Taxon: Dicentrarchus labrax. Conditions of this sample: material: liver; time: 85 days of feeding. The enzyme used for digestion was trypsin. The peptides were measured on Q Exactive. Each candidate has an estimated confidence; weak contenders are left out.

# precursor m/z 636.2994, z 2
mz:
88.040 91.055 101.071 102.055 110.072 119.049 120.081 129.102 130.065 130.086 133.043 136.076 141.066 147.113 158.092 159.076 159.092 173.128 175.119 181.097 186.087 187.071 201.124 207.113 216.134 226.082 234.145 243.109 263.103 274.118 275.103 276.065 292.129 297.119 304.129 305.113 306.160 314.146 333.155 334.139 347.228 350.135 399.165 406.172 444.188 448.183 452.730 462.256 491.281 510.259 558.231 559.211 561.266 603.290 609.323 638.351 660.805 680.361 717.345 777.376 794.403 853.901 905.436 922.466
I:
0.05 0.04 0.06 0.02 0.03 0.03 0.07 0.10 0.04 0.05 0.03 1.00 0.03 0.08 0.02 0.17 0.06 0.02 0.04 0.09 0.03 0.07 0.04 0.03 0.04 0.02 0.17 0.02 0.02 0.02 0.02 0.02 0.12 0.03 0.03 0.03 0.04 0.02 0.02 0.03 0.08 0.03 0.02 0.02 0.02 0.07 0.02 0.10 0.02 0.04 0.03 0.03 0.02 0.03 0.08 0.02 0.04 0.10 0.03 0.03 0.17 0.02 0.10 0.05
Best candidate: DAYQNAFDISK (very strong)
Modifications: none
Theoretical neutral mass: 1270.5830 Da
Precursor mass error: +1.0 ppm
Cleavages seen: 9 of 10
Protein: 14-3-3 domain-containing protein (LOC127366403, A0A8P4G6V3)
Location: 150-160
Species: Dicentrarchus labrax
Residues whose order the peaks leave open: D1-A2
Marked peaks:
immonium Y: 136.076
y7+: 794.403
a2+: 159.076
y2+: 234.145
int(YQ): 292.129
y1-H2O+: 129.102
y4+: 462.256
y8-NH3+: 905.436
y6+: 680.361
y3+: 347.228
y5+: 609.323
y1+: 147.113
b2+: 187.071
int(NAFD): 448.183
immonium F: 120.081
immonium Q: 101.071
a1+: 88.040
y1-NH3+: 130.086
y8+: 922.466
int(IS): 201.124
y2-H2O+: 216.134
int(AFD): 334.139
b3+: 350.135
int(NA): 186.087
y7-NH3+: 777.376
int(QN): 243.109
int(NA-CO): 158.092
int(YQN): 406.172
y8-H2O++: 452.730
int(NAF): 333.155
int(QNA): 314.146
int(FD): 263.103
int(IS-CO): 173.128